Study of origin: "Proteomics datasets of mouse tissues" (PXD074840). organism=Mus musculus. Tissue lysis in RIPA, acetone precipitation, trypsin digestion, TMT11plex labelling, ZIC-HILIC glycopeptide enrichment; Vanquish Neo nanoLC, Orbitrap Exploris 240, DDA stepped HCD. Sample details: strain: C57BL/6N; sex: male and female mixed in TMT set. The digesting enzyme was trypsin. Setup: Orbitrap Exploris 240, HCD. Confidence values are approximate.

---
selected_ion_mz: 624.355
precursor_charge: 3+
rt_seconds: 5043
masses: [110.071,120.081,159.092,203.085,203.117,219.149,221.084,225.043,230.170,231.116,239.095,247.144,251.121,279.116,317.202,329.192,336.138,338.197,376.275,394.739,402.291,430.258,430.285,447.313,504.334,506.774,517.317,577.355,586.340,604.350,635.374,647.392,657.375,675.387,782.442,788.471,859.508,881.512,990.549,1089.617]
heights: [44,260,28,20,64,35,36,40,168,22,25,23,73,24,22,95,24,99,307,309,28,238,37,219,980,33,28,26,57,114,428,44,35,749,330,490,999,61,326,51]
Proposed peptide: [+229.1629]-SISSALAMVFMGAK[+229.1629] [firm]
PTMs: a TMT 6/10/11-plex tag on the N-terminus and a TMT 6/10/11-plex tag on K14
Monoisotopic mass: 1870.0462 Da
Intensity explained: 86%
Backbone bonds with an ion: 13 of 13
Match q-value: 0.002
Observed mass: 1870.043 Da
Peak labels:
mz,ion
859.508,b7+
504.334,y3+
675.387,b5+
788.471,b6+
635.374,y4+
782.442,y5+
990.549,b8+
376.275,y1+
120.081,imm F
447.313,y2+
230.170,intact tag
604.350,b4+
251.121,int FM-CO
881.512,y6+
586.340,b4-H2O+
1089.617,b9+
647.392,a5+
430.285,b2+
219.149,int VF-CO
657.375,b5-H2O+
506.774,y7++
402.291,a2+
517.317,b3+
336.138,int FMG
279.116,int FM
247.144,int VF
231.116,int MV
317.202,b1+
203.085,int AM